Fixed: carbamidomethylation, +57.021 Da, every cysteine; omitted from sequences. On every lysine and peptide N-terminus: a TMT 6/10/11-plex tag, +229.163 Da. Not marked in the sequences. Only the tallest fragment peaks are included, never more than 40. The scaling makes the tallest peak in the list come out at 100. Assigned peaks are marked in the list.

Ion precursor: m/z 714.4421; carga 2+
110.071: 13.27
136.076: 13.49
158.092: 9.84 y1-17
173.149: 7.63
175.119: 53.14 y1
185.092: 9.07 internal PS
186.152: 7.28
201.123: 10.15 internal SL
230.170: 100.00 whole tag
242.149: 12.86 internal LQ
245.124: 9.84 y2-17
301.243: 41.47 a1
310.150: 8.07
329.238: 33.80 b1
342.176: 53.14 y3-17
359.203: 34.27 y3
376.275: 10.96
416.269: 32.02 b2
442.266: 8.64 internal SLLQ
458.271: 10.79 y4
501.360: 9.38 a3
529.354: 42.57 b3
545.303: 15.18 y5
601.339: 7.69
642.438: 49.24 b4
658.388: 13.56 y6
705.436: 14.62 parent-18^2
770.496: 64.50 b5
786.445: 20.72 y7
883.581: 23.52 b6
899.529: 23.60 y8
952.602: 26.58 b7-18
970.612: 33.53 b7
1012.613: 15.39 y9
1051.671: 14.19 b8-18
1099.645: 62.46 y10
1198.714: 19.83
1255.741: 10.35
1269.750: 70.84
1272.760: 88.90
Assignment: VSLLQISVPSR
ID confidence: 0.99
Mods: only the fixed ones; Monoisotopic mass: 1426.8711 Da; Mass error: -1.0 ppm; Share of listed intensity explained: 77%; Source protein: BcDNA.GH08860 (Tps1, Q9Y119); Protein positions: 336-346; Organism: Drosophila melanogaster; Order taken from the database: P9-S10

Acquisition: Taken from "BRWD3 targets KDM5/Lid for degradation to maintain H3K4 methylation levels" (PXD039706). Material from Drosophila melanogaster was analysed. The sample: material: embryos; time: 18-24 h after egg laying; extract: anti-HA immunoprecipitation; mixed conditions: BRWD3-HA IP and Oregon-R control IP, 3 replicates each. The protein sample was treated with trypsin for digestion. Fragmentation was carried out by HCD, with Orbitrap Fusion as the instrument.